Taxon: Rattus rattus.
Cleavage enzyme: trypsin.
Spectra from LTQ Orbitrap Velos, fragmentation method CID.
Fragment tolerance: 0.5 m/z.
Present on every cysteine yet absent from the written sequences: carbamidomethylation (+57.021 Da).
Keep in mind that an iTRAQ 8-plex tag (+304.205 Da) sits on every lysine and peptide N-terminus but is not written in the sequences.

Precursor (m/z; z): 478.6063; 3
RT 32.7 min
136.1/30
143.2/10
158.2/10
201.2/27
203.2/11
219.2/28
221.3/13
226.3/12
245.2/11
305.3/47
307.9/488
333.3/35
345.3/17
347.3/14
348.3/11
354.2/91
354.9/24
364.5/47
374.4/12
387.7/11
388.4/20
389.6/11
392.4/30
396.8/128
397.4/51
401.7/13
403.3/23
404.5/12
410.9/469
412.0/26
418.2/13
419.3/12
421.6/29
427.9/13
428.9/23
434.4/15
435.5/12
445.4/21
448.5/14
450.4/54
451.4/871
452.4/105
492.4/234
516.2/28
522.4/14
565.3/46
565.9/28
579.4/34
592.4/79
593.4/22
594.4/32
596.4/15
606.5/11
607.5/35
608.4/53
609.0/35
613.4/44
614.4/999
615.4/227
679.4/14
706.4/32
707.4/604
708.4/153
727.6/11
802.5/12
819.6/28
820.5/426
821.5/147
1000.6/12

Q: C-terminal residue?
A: Lysine (K)

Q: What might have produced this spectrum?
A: SAEDIYK
Conf.: confident, 99%

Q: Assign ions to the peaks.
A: y2 (614.4) | y1 (451.4) | b4 (707.4) | y2^2+ (307.9) | b5^2+ (410.9) | b5 (820.5) | b6^2+ (492.4) | y2 isotope (615.4) | b4 isotope (708.4) | b5 isotope (821.5) | y1 isotope (452.4) | b4^2+ (354.2) | b3 (592.4) | b1 (392.4) | immonium Y (136.1) | b3 isotope (593.4) | b2-18 (445.4)